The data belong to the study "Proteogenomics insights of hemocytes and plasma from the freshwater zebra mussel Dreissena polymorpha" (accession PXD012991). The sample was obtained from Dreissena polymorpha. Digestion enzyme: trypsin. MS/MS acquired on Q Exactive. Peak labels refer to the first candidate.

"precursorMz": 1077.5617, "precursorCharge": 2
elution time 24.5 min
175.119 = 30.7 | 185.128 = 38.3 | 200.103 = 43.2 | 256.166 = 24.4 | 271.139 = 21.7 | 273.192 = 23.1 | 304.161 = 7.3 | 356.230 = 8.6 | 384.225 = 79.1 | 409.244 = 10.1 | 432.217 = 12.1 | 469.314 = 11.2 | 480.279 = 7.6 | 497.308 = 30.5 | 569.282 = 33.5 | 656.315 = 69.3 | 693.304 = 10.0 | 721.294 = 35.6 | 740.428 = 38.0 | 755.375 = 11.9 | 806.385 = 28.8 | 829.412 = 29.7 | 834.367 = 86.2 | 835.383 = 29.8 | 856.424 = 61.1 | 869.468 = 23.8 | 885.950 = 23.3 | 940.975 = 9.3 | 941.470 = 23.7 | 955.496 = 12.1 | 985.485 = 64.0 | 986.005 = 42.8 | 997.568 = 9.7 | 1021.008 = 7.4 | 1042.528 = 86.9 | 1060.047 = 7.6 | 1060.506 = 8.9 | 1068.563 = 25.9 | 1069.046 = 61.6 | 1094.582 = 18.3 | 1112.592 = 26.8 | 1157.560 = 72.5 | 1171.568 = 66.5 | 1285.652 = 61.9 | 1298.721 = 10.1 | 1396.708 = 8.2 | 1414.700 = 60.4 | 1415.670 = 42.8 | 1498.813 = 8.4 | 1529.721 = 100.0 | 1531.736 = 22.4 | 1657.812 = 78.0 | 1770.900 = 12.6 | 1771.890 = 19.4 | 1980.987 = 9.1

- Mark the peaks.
  175.119 -> y1, 304.161 -> y2, 432.217 -> y3, 569.282 -> y4, 656.315 -> y5, 755.375 -> y6, 856.424 -> y7, 955.496 -> y8, 1042.528 -> y9, 1157.560 -> y10, 1285.652 -> y11, 1414.700 -> y12, 1529.721 -> y13, 1657.812 -> y14, 829.412 -> y14(2+), 1770.900 -> y15, 885.950 -> y15(2+), 985.485 -> y17(2+), 1021.008 -> y18(2+), 185.128 -> b2, 256.166 -> b3, 384.225 -> b4, 497.308 -> b5, 740.428 -> b7, 869.468 -> b8, 997.568 -> b9, 1112.592 -> b10, 1498.813 -> b14, 940.975 -> y16-18(2+), 941.470 -> y16-17(2+), 480.279 -> b5-17, 1094.582 -> b10-18, 356.230 -> a4, 469.314 -> a5, 1068.563 -> precursor-18(2+), 1069.046 -> precursor-17(2+), 200.103 -> int(AQ), 271.139 -> int(AAQ), 1771.890 -> y15 M+1

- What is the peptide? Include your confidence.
  LAAQIKDEKDSVTVSHQER - secure, 99%

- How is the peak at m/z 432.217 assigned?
  For m/z 432.217, the assignment is y3: the last 3 residues (QER), charge 1+.

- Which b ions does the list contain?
  b2, b3, b4, b5, b7, b8, b9, b10 and b14.